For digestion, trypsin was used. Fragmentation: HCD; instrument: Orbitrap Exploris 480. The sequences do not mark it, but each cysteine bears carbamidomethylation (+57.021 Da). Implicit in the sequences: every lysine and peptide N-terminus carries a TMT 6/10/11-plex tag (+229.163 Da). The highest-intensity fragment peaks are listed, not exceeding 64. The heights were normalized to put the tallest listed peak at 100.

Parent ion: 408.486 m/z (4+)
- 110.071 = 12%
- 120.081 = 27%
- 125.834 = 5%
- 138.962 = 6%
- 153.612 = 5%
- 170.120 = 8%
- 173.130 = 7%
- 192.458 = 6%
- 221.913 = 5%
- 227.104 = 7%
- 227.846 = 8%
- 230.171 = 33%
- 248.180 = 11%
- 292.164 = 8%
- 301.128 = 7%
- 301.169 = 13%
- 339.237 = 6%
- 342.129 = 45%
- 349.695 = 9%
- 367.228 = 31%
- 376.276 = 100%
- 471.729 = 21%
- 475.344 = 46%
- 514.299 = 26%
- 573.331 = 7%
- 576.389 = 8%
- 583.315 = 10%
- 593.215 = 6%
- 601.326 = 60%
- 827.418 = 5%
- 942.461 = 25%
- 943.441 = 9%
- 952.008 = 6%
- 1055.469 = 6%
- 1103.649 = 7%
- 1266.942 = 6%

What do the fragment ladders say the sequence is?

With a charge of 4+, the precursor at m/z 408.486 amounts to 1629.915 Da as a neutral molecule.

The y ions, taken from the C-terminus, build up from water plus a proton (19.018):
y1 376.276: +357.258 = K(+229.16)
y2 475.344: +99.068 = V
y3 576.389: +101.045 = T
Mass difference, last y ion to MH+: 1054.53 = unidentified residues

b series | from N-terminus | start H+ (1.007):
b1 367.228: +366.221 = H with the terminal +229.16
b2 514.299: +147.071 = F
b3 601.326: +87.027 = S
b5 827.418: +226.092 = a gap, perhaps E + P
b6 942.461: +115.043 = D

From b 942.461, y 576.389 and the neutral mass: 113.08 = L/I

Combined: HFS[226.092]DLTVK. These steps give only the mass of each gap. Any L could be I.

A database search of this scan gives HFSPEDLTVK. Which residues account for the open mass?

PE accounts for the 226.092 gap (calc. 226.095).
Whole peptide: calculated 1629.913 Da, measured 1629.915.

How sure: near certain, 99%
Assigned peaks:
immonium H 110.071
immonium F 120.081
internal PE 227.104
whole tag 230.171
b3-H2O++ 292.164
b3++ 301.169
a1 339.237
internal PED 342.129
b4++ 349.695
b1 367.228
y1 376.276
b6++ 471.729
y2 475.344
b2 514.299
a3 573.331
y3 576.389
b3-H2O 583.315
b3 601.326
b5 827.418
b6 942.461